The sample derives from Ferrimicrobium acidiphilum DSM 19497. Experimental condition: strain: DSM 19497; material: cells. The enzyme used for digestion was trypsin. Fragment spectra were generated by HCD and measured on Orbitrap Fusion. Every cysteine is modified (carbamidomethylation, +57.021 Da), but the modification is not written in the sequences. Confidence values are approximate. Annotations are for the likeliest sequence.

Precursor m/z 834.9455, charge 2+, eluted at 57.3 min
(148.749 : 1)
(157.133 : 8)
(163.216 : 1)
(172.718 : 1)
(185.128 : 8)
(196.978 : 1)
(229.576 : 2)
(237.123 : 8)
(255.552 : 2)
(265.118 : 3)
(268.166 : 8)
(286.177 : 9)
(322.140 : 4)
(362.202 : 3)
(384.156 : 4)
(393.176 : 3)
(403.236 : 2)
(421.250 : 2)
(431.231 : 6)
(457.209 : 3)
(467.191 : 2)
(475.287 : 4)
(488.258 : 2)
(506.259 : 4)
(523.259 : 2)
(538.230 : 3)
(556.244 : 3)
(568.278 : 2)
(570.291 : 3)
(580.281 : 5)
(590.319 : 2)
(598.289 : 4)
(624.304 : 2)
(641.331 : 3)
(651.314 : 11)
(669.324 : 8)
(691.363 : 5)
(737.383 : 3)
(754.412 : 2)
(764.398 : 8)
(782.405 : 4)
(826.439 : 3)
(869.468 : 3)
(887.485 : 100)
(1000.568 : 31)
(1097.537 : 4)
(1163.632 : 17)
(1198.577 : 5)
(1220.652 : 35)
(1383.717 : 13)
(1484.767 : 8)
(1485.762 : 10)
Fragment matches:
362.20,y3
475.29,y4
590.32,y5
691.36,y6
887.49,y8
1000.57,y9
1163.63,y10
1220.65,y11
1383.72,y12
1484.77,y13
185.13,b2
286.18,b3
506.26,b5
669.32,b6
782.41,b7
869.47,y8-H2O
268.17,b3-H2O
431.23,b4-H2O
651.31,b6-H2O
764.40,b7-H2O
157.13,a2
641.33,a6
754.41,a7
826.44,precursor-NH3++
237.12,internal TY-CO
265.12,internal TY
322.14,internal TYG
384.16,internal YGY
1485.76,y13 isotope
Potential peptides: {"AITYGYLPVTDLSQK": "99%"}
Mods: none | Elemental formula: C77H121N17O24 | Cleavages seen: 10 of 14 | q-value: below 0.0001 | Specificity: one end was not made by the enzyme